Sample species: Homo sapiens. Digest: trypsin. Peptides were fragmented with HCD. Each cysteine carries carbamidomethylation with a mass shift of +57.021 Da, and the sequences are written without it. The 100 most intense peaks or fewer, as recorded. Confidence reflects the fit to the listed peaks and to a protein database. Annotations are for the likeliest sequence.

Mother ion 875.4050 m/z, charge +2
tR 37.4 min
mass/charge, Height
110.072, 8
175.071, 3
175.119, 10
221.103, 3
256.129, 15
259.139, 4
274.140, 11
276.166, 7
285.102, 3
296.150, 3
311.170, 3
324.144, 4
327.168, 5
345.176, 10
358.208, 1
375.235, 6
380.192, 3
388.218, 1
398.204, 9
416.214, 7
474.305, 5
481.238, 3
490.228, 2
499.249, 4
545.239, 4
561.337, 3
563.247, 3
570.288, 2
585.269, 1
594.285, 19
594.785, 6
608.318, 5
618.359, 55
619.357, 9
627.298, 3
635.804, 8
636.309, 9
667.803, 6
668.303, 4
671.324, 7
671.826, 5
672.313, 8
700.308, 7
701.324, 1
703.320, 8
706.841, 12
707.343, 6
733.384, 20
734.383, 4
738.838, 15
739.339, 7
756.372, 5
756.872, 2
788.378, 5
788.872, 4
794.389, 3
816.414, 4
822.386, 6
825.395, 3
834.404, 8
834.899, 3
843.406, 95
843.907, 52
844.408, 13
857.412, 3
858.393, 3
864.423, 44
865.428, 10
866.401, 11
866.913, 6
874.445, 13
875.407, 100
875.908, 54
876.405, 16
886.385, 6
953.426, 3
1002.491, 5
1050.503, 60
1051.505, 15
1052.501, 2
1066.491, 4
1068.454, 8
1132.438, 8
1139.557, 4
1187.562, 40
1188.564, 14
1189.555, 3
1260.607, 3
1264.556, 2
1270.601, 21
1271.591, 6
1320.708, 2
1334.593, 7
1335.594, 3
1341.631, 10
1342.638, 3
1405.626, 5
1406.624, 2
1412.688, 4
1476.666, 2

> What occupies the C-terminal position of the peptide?
Arginine (R)

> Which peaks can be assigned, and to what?
y1 = 175.12, y2 = 276.17, y3 = 375.24, y4 = 474.31, y5 = 561.34, y6 = 618.36, y7 = 733.38, y8 = 864.42, y9 = 1050.50, y10 = 1187.56, y10(2+) = 594.29, y11 = 1334.59, y11(2+) = 667.80, y12 = 1405.63, y12(2+) = 703.32, y13 = 1476.67, y13(2+) = 738.84, y14(2+) = 788.38, b2 = 175.07, b3 = 274.14, b4 = 345.18, b5 = 416.21, b6 = 563.25, b7 = 700.31, b8 = 886.39, y2-17 = 259.14, y3-17 = 358.21, y11-64 = 1270.60, y11-64(2+) = 635.80, y12-64 = 1341.63, y12-64(2+) = 671.32, y13-64(2+) = 706.84, y14-64(2+) = 756.37, b3-18 = 256.13, b4-18 = 327.17, b5-18 = 398.20, b6-64 = 499.25, b6-18 = 545.24, b7-64 = 636.31, b8-64 = 822.39, b9-64 = 953.43, b10-64 = 1068.45, a5 = 388.22, a7 = 672.31, a8 = 858.39, parent-64(2+) = 843.41, parent-18(2+) = 866.40, parent(2+) = 875.41, M[Oxidation]H internal = 285.10, HW-28 internal = 296.15, HW internal = 324.14, immonium H = 110.07, y10(2+) M+1 = 594.79, y6 M+1 = 619.36, y11(2+) M+1 = 668.30, y12-64(2+) M+1 = 671.83, y13-64(2+) M+1 = 707.34, y7 M+1 = 734.38, y13(2+) M+1 = 739.34, y14-64(2+) M+1 = 756.87, parent-64(2+) M+1 = 843.91, parent-64(2+) M+2 = 844.41, y8 M+1 = 865.43, parent(2+) M+1 = 875.91, parent(2+) M+2 = 876.41, y9 M+1 = 1051.51, y9 M+2 = 1052.50, y10 M+1 = 1188.56, y11 M+1 = 1335.59, y12-64 M+1 = 1342.64, y12 M+1 = 1406.62

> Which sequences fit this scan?
SSVAAM[Oxidation]HWMDGSVVTR [99%]

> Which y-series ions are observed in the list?
y1, y2, y3, y4, y5, y6, y7, y8, y9, y10, y11, y12, y13 and y14.

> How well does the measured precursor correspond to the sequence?
Against the calculated m/z of 875.4060, the error is -1.1 ppm.

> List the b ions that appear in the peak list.
b2, b3, b4, b5, b6, b7 and b8.